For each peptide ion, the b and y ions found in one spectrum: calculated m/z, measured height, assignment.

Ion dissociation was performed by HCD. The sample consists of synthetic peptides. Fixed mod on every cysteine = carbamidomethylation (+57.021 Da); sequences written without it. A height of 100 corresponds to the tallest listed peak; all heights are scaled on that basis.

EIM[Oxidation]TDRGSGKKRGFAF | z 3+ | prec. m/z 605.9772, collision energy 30
166.086 ; intensité 41 [y1]
237.123 ; intensité 14 [y2]
243.134 ; intensité 14 [b2]
597.314 ; intensité 9 [y5]
605.844 ; intensité 36 [y11^2]
663.357 ; intensité 14 [y12^2]
713.881 ; intensité 45 [y13^2]
725.409 ; intensité 14 [y6]
787.399 ; intensité 100 [y14^2]
825.923 ; intensité 14 [b15^2]

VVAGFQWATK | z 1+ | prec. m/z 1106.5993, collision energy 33
147.113 ; intensité 5 [y1]
199.144 ; intensité 18 [b2]
248.160 ; intensité 25 [y2]
270.181 ; intensité 11 [b3]
319.198 ; intensité 28 [y3]
327.203 ; intensité 22 [b4]
474.271 ; intensité 29 [b5]
505.277 ; intensité 100 [y4]
602.330 ; intensité 38 [b6]
633.336 ; intensité 38 [y5]
780.404 ; intensité 17 [y6]
788.409 ; intensité 43 [b7]
837.425 ; intensité 36 [y7]
859.446 ; intensité 33 [b8]
908.462 ; intensité 60 [y8]
960.494 ; intensité 11 [b9]
1007.531 ; intensité 8 [y9]

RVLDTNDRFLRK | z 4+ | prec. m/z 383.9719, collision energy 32
147.113 ; intensité 16 [y1]
256.177 ; intensité 100 [b2]
303.214 ; intensité 4 [y2]
360.237 ; intensité 17 [y5^2]
369.261 ; intensité 46 [b3]
416.298 ; intensité 4 [y3]
417.751 ; intensité 21 [y6^2]
474.772 ; intensité 32 [y7^2]
484.288 ; intensité 48 [b4]
525.296 ; intensité 46 [y8^2]
563.366 ; intensité 8 [y4]
582.810 ; intensité 36 [y9^2]
585.336 ; intensité 4 [b5]

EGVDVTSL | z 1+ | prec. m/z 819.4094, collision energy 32
187.071 ; intensité 21 [b2]
219.134 ; intensité 18 [y2]
286.140 ; intensité 24 [b3]
320.182 ; intensité 11 [y3]
401.167 ; intensité 100 [b4]
500.235 ; intensité 24 [b5]
601.283 ; intensité 11 [b6]

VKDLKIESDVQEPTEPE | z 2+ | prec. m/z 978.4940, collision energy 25
148.060 ; intensité 5 [y1]
228.171 ; intensité 3 [b2]
245.113 ; intensité 100 [y2]
374.156 ; intensité 4 [y3]
456.282 ; intensité 4 [b4]
572.256 ; intensité 43 [y5]
584.377 ; intensité 6 [b5]
692.870 ; intensité 10 [b12^2]
697.461 ; intensité 8 [b6]
701.299 ; intensité 7 [y6]
741.396 ; intensité 3 [b13^2]
791.920 ; intensité 7 [b14^2]
826.503 ; intensité 8 [b7]
856.441 ; intensité 75 [b15^2]
1028.562 ; intensité 6 [b9]
1127.631 ; intensité 11 [b10]
1130.485 ; intensité 2 [y10]
1255.689 ; intensité 12 [b11]
1384.732 ; intensité 47 [b12]
1711.875 ; intensité 24 [b15]

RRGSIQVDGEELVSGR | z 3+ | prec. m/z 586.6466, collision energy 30
175.119 ; intensité 3 [y1]
229.135 ; intensité 1 [b4^2]
232.140 ; intensité 1 [y2]
285.677 ; intensité 1 [b5^2]
319.172 ; intensité 5 [y3]
349.706 ; intensité 9 [b6^2]
399.241 ; intensité 5 [b7^2]
418.241 ; intensité 7 [y4]
456.754 ; intensité 100 [b8^2]
457.263 ; intensité 39 [b4]
485.265 ; intensité 3 [b9^2]
531.325 ; intensité 10 [y5]
549.786 ; intensité 9 [b10^2]
570.347 ; intensité 1 [b5]
614.307 ; intensité 15 [b11^2]
660.367 ; intensité 9 [y6]
670.849 ; intensité 8 [b12^2]
720.384 ; intensité 7 [b13^2]
763.900 ; intensité 2 [b14^2]
789.410 ; intensité 2 [y7]
792.410 ; intensité 3 [b15^2]
801.416 ; intensité 4 [y15^2]
846.432 ; intensité 35 [y8]
961.458 ; intensité 9 [y9]
1060.527 ; intensité 2 [y10]

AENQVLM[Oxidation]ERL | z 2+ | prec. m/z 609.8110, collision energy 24
201.087 ; intensité 23 [b2]
288.203 ; intensité 9 [y2]
315.130 ; intensité 12 [b3]
417.246 ; intensité 16 [y3]
443.188 ; intensité 26 [b4]
452.750 ; intensité 3 [y7^2]
509.771 ; intensité 61 [y8^2]
542.257 ; intensité 31 [b5]
544.264 ; intensité 15 [b9^2]
564.281 ; intensité 39 [y4]
574.292 ; intensité 6 [y9^2]
655.341 ; intensité 8 [b6]
677.365 ; intensité 100 [y5]
776.433 ; intensité 50 [y6]
802.376 ; intensité 4 [b7]
904.492 ; intensité 16 [y7]
931.419 ; intensité 2 [b8]
1018.535 ; intensité 19 [y8]

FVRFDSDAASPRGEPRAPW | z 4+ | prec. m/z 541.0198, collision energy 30
205.097 ; intensité 3 [y1]
247.144 ; intensité 6 [b2]
302.150 ; intensité 5 [y2]
313.674 ; intensité 2 [y5^2]
333.174 ; intensité 6 [b5^2]
373.187 ; intensité 1 [y3]
376.690 ; intensité 2 [b6^2]
403.245 ; intensité 4 [b3]
434.203 ; intensité 17 [b7^2]
469.722 ; intensité 3 [b8^2]
533.283 ; intensité 27 [y9^2]
548.757 ; intensité 1 [b10^2]
550.314 ; intensité 2 [b4]
576.799 ; intensité 59 [y10^2]
612.318 ; intensité 100 [y11^2]
626.341 ; intensité 11 [y5]
638.978 ; intensité 42 [y17^3]
647.836 ; intensité 70 [y12^2]
665.341 ; intensité 16 [b5]
672.001 ; intensité 35 [y18^3]
675.333 ; intensité 2 [b12^2]
705.350 ; intensité 32 [y13^2]
748.866 ; intensité 11 [y14^2]
752.373 ; intensité 8 [b6]
806.379 ; intensité 2 [y15^2]
867.400 ; intensité 29 [b7]
938.437 ; intensité 8 [b8]
1009.474 ; intensité 2 [b9]

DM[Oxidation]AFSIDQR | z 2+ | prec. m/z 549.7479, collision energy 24
175.119 ; intensité 4 [y1]
263.070 ; intensité 76 [b2]
303.178 ; intensité 32 [y2]
334.107 ; intensité 63 [b3]
418.204 ; intensité 22 [y3]
481.175 ; intensité 16 [b4]
492.234 ; intensité 4 [y8^2]
531.289 ; intensité 19 [y4]
568.207 ; intensité 4 [b5]
618.321 ; intensité 87 [y5]
681.291 ; intensité 2 [b6]
765.389 ; intensité 71 [y6]
796.318 ; intensité 2 [b7]
836.426 ; intensité 100 [y7]

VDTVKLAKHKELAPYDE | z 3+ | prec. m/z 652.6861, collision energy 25
148.060 ; intensité 65 [y1]
215.103 ; intensité 11 [b2]
263.087 ; intensité 100 [y2]
316.150 ; intensité 7 [b3]
415.219 ; intensité 4 [b4]
426.151 ; intensité 5 [y3]
496.798 ; intensité 2 [b9^2]
523.203 ; intensité 40 [y4]
551.264 ; intensité 7 [y9^2]
560.846 ; intensité 4 [b10^2]
594.241 ; intensité 7 [y5]
625.367 ; intensité 4 [b11^2]
656.398 ; intensité 5 [b6]
681.909 ; intensité 14 [b12^2]
707.372 ; intensité 4 [y12^2]
717.427 ; intensité 77 [b13^2]
727.435 ; intensité 5 [b7]
765.954 ; intensité 9 [b14^2]
771.420 ; intensité 5 [y13^2]
820.954 ; intensité 2 [y14^2]
847.485 ; intensité 68 [b15^2]
871.478 ; intensité 7 [y15^2]
904.999 ; intensité 49 [b16^2]
928.991 ; intensité 5 [y16^2]

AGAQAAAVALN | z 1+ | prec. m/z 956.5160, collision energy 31
129.066 ; intensité 5 [b2]
133.061 ; intensité 3 [y1]
200.103 ; intensité 18 [b3]
246.145 ; intensité 7 [y2]
317.182 ; intensité 6 [y3]
328.162 ; intensité 31 [b4]
399.199 ; intensité 55 [b5]
470.236 ; intensité 79 [b6]
541.273 ; intensité 100 [b7]
640.341 ; intensité 72 [b8]
711.378 ; intensité 52 [b9]
824.462 ; intensité 7 [b10]

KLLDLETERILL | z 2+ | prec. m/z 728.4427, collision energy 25
242.186 ; intensité 11 [b2]
245.186 ; intensité 5 [y2]
355.270 ; intensité 12 [b3]
470.297 ; intensité 24 [b4]
514.371 ; intensité 5 [y4]
549.811 ; intensité 10 [b9^2]
583.381 ; intensité 8 [b5]
606.353 ; intensité 31 [b10^2]
643.414 ; intensité 4 [y5]
662.895 ; intensité 100 [b11^2]
712.424 ; intensité 9 [b6]
744.461 ; intensité 17 [y6]
813.472 ; intensité 3 [b7]
873.504 ; intensité 23 [y7]
942.514 ; intensité 4 [b8]
986.588 ; intensité 37 [y8]
1098.615 ; intensité 3 [b9]
1101.615 ; intensité 31 [y9]
1211.699 ; intensité 3 [b10]
1214.699 ; intensité 54 [y10]
1327.783 ; intensité 26 [y11]

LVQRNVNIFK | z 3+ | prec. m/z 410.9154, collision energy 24
147.113 ; intensité 4 [y1]
213.160 ; intensité 8 [b2]
294.181 ; intensité 7 [y2]
407.265 ; intensité 2 [y3]
412.741 ; intensité 2 [b7^2]
445.764 ; intensité 4 [y7^2]
509.793 ; intensité 100 [y8^2]
521.308 ; intensité 6 [y4]
559.327 ; intensité 50 [y9^2]
611.362 ; intensité 3 [b5]
824.474 ; intensité 2 [b7]